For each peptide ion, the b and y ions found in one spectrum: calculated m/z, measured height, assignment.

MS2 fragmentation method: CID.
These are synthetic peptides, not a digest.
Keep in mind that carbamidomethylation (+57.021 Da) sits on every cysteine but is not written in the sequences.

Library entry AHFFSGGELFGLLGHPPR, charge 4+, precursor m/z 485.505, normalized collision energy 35
175.119 : 2 = y1, 185.116 : 4 = y3^2+, 209.103 : 4 = b2,
253.645 : 2 = y4^2+, 272.172 : 1 = y2, 282.156 : 5 = y5^2+,
282.836 : 2 = y8^3+, 324.150 : 2 = b6^2+, 331.859 : 11 = y9^3+,
338.698 : 7 = y6^2+, 352.661 : 3 = b7^2+, 356.172 : 2 = b3,
369.224 : 17 = y3, 395.240 : 6 = y7^2+, 412.568 : 3 = y11^3+,
417.182 : 11 = b8^2+, 423.751 : 69 = y8^2+, 431.575 : 7 = y12^3+,
450.582 : 6 = y13^3+, 473.725 : 34 = b9^2+, 479.593 : 4 = y14^3+,
497.285 : 100 = y9^2+, 503.240 : 3 = b4, 524.265 : 2 = b15^3+,
547.259 : 26 = b10^2+, 553.827 : 21 = y10^2+, 556.616 : 2 = b16^3+,
563.305 : 1 = y5, 575.769 : 4 = b11^2+, 577.639 : 2 = y16^3+,
590.272 : 3 = b5, 618.348 : 6 = y11^2+, 623.325 : 2 = y17^3+,
647.294 : 5 = b6, 675.370 : 2 = y13^2+, 676.389 : 2 = y6,
688.854 : 4 = b13^2+, 704.315 : 3 = b7, 833.358 : 15 = b8,
834.420 : 8 = b16^2+, 946.442 : 4 = b9

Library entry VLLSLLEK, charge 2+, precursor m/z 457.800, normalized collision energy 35
213.160 : 38 = b2, 326.244 : 34 = b3, 351.723 : 6 = y6^2+,
389.239 : 6 = y3, 408.265 : 31 = y7^2+, 413.276 : 12 = b4,
589.356 : 16 = y5, 702.440 : 100 = y6, 815.524 : 9 = y7

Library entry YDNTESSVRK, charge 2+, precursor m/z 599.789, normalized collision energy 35
279.098 : 7 = b2, 303.214 : 5 = y2, 393.140 : 5 = b3,
402.282 : 5 = y3, 403.722 : 5 = y7^2+, 460.743 : 100 = y8^2+,
489.314 : 11 = y4, 494.188 : 4 = b4, 518.257 : 20 = y9^2+,
526.736 : 2 = b9^2+, 576.346 : 50 = y5, 623.231 : 6 = b5,
705.389 : 29 = y6, 806.437 : 18 = y7, 920.480 : 13 = y8,
1035.506 : 3 = y9, 1052.464 : 8 = b9

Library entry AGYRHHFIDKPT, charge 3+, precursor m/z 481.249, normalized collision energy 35
217.118 : 14 = y2, 293.148 : 2 = b5^2+, 345.213 : 5 = y3,
360.700 : 4 = y6^2+, 361.678 : 31 = b6^2+, 429.229 : 47 = y7^2+,
435.212 : 74 = b7^2+, 448.230 : 35 = b4, 460.240 : 100 = y4,
491.754 : 9 = b8^2+, 497.759 : 2 = y8^2+, 549.267 : 34 = b9^2+,
573.324 : 26 = y5, 575.809 : 2 = y9^2+, 585.289 : 39 = b5,
613.315 : 40 = b10^2+, 657.341 : 4 = y10^2+, 661.841 : 3 = b11^2+,
685.852 : 2 = y11^2+, 720.393 : 20 = y6, 722.348 : 16 = b6,
869.417 : 2 = b7, 982.501 : 1 = b8

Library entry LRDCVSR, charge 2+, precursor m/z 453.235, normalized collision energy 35
175.119 : 69 = y1, 261.129 : 2 = y4^2+, 262.151 : 33 = y2,
270.192 : 1 = b2, 322.663 : 3 = b5^2+, 361.219 : 52 = y3,
385.219 : 2 = b3, 396.693 : 2 = y6^2+, 521.250 : 2 = y4,
545.250 : 24 = b4, 636.277 : 3 = y5, 644.318 : 100 = b5,
731.350 : 76 = b6

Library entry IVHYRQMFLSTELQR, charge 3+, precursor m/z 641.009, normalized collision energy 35
323.680 : 2 = y5^2+, 350.219 : 14 = b3, 367.196 : 2 = y6^2+,
399.224 : 8 = b6^2+, 416.262 : 12 = y3, 423.738 : 4 = y7^2+,
464.745 : 16 = b7^2+, 513.282 : 4 = b4, 538.279 : 80 = b8^2+,
545.304 : 16 = y4, 562.792 : 4 = y9^2+, 594.821 : 53 = b9^2+,
626.821 : 6 = y10^2+, 646.352 : 14 = y5, 669.383 : 2 = b5,
688.861 : 4 = b11^2+, 704.872 : 12 = y11^2+, 733.384 : 57 = y6,
753.382 : 10 = b12^2+, 786.404 : 65 = y12^2+, 797.442 : 6 = b6,
809.924 : 14 = b13^2+, 846.468 : 47 = y7, 854.933 : 100 = y13^2+,
873.953 : 4 = b14^2+, 904.467 : 8 = y14^2+, 928.482 : 6 = b7,
993.536 : 10 = y8, 1075.551 : 8 = b8, 1188.635 : 4 = b9

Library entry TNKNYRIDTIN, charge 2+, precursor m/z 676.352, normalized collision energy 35
216.098 : 3 = b2, 246.145 : 3 = y2, 344.193 : 3 = b3,
347.193 : 1 = y3, 445.746 : 3 = b7^2+, 458.236 : 4 = b4,
503.259 : 11 = b8^2+, 504.759 : 3 = y8^2+, 553.783 : 16 = b9^2+,
568.807 : 17 = y9^2+, 575.304 : 4 = y5, 610.325 : 100 = b10^2+,
621.299 : 4 = b5, 625.828 : 4 = y10^2+, 731.405 : 6 = y6,
777.400 : 7 = b6, 890.484 : 7 = b7, 894.468 : 6 = y7,
1005.511 : 26 = b8, 1008.511 : 20 = y8, 1106.559 : 3 = b9,
1136.606 : 4 = y9, 1219.643 : 4 = b10

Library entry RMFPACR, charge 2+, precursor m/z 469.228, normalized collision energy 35
175.119 : 65 = y1, 266.639 : 10 = b4^2+, 288.149 : 15 = b2,
302.157 : 10 = b5^2+, 335.150 : 5 = y2, 382.173 : 10 = b6^2+,
391.178 : 10 = y6^2+, 406.187 : 25 = y3, 435.217 : 90 = b3,
503.239 : 65 = y4, 532.270 : 10 = b4, 603.307 : 90 = b5,
650.308 : 85 = y5, 763.338 : 85 = b6, 781.348 : 100 = y6

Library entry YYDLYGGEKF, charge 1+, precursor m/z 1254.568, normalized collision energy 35
423.224 : 1 = y3, 442.161 : 27 = b3, 480.245 : 11 = y4,
537.267 : 70 = y5, 555.245 : 17 = b4, 700.330 : 62 = y6,
718.308 : 20 = b5, 775.330 : 8 = b6, 813.414 : 100 = y7,
832.351 : 7 = b7, 928.441 : 40 = y8, 961.394 : 57 = b8,
1089.489 : 23 = b9, 1091.504 : 5 = y9

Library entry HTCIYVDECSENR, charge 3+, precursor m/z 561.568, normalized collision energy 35
175.119 : 9 = y1, 200.076 : 5 = b3^2+, 239.114 : 9 = b2,
289.162 : 18 = y2, 333.137 : 18 = y5^2+, 338.150 : 41 = b5^2+,
387.684 : 55 = b6^2+, 397.659 : 14 = y6^2+, 399.145 : 14 = b3,
418.204 : 18 = y3, 445.197 : 18 = b7^2+, 455.172 : 32 = y7^2+,
504.706 : 41 = y8^2+, 505.237 : 68 = y4, 509.719 : 73 = b8^2+,
512.229 : 55 = b4, 586.238 : 9 = y9^2+, 589.734 : 55 = b9^2+,
633.250 : 27 = b10^2+, 642.780 : 9 = y10^2+, 665.267 : 100 = y5,
675.292 : 82 = b5, 697.771 : 14 = b11^2+, 722.795 : 27 = y11^2+,
754.793 : 14 = b12^2+, 774.360 : 59 = b6, 794.310 : 23 = y6,
889.387 : 27 = b7, 909.337 : 45 = y7, 1008.405 : 14 = y8,
1018.430 : 14 = b8

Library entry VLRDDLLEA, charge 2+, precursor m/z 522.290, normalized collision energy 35
219.098 : 7 = y2, 242.648 : 2 = b4^2+, 332.182 : 3 = y3,
369.261 : 1 = b3, 413.245 : 3 = b7^2+, 477.766 : 100 = b8^2+,
712.399 : 7 = b6, 825.483 : 38 = b7, 831.421 : 1 = y7,
954.525 : 2 = b8

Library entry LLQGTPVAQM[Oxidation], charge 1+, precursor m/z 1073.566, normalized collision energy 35
355.234 : 1 = b3, 365.149 : 3 = y3, 513.303 : 2 = b5,
561.270 : 100 = y5, 610.356 : 2 = b6, 662.318 : 8 = y6,
709.424 : 17 = b7, 719.339 : 10 = y7, 780.461 : 20 = b8,
847.398 : 21 = y8, 908.520 : 60 = b9

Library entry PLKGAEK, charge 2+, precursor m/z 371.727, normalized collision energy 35
147.113 : 16 = y1, 211.144 : 28 = b2, 266.658 : 4 = y5^2+,
276.155 : 3 = y2, 298.674 : 2 = b6^2+, 323.200 : 6 = y6^2+,
339.239 : 9 = b3, 347.193 : 3 = y3, 396.261 : 2 = b4,
404.214 : 41 = y4, 467.298 : 4 = b5, 532.309 : 100 = y5,
596.340 : 31 = b6, 645.393 : 32 = y6

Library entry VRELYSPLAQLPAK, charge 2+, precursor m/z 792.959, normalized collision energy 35
256.177 : 2 = b2, 315.203 : 42 = y3, 385.219 : 2 = b3,
423.229 : 3 = b7^2+, 428.287 : 10 = y4, 479.771 : 3 = b8^2+,
498.303 : 4 = b4, 515.290 : 6 = b9^2+, 556.345 : 3 = y5,
579.319 : 4 = b10^2+, 627.382 : 9 = y6, 635.861 : 6 = b11^2+,
661.367 : 13 = b5, 684.388 : 1 = b12^2+, 719.906 : 1 = b13^2+,
740.466 : 1 = y7, 743.425 : 2 = y13^2+, 748.399 : 19 = b6,
837.519 : 13 = y8, 924.551 : 10 = y9, 958.536 : 15 = b8,
1029.573 : 19 = b9, 1087.615 : 5 = y10, 1157.631 : 36 = b10,
1200.699 : 3 = y11, 1270.715 : 100 = b11, 1329.741 : 6 = y12,
1438.805 : 7 = b13